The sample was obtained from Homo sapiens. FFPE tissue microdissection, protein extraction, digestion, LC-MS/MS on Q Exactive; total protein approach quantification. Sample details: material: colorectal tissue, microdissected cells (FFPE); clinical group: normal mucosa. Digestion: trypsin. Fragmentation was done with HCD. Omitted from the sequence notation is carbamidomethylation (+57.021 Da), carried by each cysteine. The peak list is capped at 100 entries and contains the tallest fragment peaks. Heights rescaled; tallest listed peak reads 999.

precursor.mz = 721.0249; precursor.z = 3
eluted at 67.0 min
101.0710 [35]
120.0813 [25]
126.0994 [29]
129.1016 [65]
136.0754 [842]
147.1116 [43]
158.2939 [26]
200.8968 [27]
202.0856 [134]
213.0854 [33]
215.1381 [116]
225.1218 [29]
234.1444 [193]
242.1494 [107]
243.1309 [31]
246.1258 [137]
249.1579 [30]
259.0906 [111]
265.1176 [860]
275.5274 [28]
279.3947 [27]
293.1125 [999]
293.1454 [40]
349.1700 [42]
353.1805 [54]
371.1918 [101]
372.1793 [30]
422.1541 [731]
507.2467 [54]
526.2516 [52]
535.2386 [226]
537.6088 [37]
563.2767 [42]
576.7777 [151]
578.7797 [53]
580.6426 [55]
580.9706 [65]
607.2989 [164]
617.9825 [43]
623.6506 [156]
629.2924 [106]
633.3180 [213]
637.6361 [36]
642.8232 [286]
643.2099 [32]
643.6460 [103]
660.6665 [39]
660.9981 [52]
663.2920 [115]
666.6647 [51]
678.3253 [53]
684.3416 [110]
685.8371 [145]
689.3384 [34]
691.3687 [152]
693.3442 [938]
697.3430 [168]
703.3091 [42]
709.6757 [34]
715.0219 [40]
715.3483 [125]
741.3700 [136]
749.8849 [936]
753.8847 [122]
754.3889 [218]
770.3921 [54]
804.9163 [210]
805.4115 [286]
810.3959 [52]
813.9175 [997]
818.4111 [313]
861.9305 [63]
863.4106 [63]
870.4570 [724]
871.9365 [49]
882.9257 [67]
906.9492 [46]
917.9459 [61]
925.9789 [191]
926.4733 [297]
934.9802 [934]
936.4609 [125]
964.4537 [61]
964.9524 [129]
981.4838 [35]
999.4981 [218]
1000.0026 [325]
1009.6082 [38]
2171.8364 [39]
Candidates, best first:
- YEELQITAGRHGDSVRN[Deamidated]SK	secure
Modified residues: deamidation on N17
Formula: C90H145N29O33
Intensity explained: 79%
Backbone bonds with an ion: 14 of 18
Species: Homo sapiens
Precursor neutral mass: 2160.053 Da
Order not fixed by the main ion series: G9-H11, S14-R16
Annotated peaks: 101.0710 -> immonium Q | 129.1016 -> y1-H2O | 136.0754 -> immonium Y | 147.1116 -> y1 | 215.1381 -> internal-IT | 225.1218 -> internal-EL-H2O | 234.1444 -> y2 | 242.1494 -> internal-LQ | 243.1309 -> internal-EL | 259.0906 -> internal-EE | 265.1176 -> a2 | 293.1125 -> b2 | 349.1700 -> y3 | 353.1805 -> internal-ELQ-H2O | 371.1918 -> internal-ELQ | 422.1541 -> b3 | 535.2386 -> b4 | 580.6426 -> y16+++ | 607.2989 -> y11++ | 623.6506 -> y17+++ | 642.8232 -> y12++ | 663.2920 -> b5 | 666.6647 -> y18+++ | 678.3253 -> b12++ | 684.3416 -> y13-H2O++ | 691.3687 -> y6 | 693.3442 -> y13++ | 715.0219 -> prec-H2O+++ | 715.3483 -> prec-NH3+++ | 741.3700 -> y14-NH3++ | 749.8849 -> y14++ | 804.9163 -> y15-H2O++ | 805.4115 -> y15-NH3++ | 813.9175 -> y15++ | 861.9305 -> y16-NH3++ | 863.4106 -> y8 | 870.4570 -> y16++ | 906.9492 -> b16++ | 925.9789 -> y17-H2O++ | 926.4733 -> y17-NH3++ | 934.9802 -> y17++ | 964.4537 -> b17++ | 964.9524 -> b17++ 13C | 999.4981 -> y18++ | 1000.0026 -> y18++ 13C